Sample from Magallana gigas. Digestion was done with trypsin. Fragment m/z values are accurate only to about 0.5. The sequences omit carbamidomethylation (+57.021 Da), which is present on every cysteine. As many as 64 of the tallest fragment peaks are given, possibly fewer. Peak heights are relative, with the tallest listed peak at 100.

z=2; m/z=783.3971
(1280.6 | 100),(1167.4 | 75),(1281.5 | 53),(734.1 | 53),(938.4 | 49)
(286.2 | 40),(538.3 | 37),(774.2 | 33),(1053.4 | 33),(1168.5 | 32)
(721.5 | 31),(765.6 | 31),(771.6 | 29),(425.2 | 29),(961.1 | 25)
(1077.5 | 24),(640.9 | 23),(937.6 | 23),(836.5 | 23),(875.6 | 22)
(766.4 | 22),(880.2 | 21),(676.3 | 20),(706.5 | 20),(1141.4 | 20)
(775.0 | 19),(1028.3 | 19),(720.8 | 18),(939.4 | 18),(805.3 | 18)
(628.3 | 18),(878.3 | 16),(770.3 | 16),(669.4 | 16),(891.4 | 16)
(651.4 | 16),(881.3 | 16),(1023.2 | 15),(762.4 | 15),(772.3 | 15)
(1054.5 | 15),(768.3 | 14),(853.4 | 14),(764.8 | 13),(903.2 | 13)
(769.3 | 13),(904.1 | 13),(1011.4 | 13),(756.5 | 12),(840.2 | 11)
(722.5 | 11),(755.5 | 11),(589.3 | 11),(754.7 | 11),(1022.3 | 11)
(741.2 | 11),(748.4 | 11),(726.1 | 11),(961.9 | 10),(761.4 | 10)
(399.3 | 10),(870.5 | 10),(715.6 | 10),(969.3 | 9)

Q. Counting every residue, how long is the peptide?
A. 13 residues in total.

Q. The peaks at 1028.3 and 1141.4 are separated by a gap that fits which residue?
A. A gap of 113.1 fits leucine or isoleucine (L/I), residue mass 113.1.

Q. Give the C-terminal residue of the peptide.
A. The residue is lysine (K).

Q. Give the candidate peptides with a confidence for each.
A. VWLNDGTEILYDK (prob. 99%)

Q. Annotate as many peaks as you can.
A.
1280.6  y11
1167.4  y10
1281.5  y11 isotope
734.1  y12 2+
938.4  y8
286.2  b2
538.3  y4
774.2  precursor-H2O 2+
1053.4  y9
1168.5  y10 isotope
425.2  y3
640.9  y11 2+
1141.4  b10
1028.3  b9
939.4  y8 isotope
628.3  b5
651.4  y5
762.4  y6-H2O
1054.5  y9 isotope
768.3  b7-H2O
1011.4  b9-NH3
399.3  b3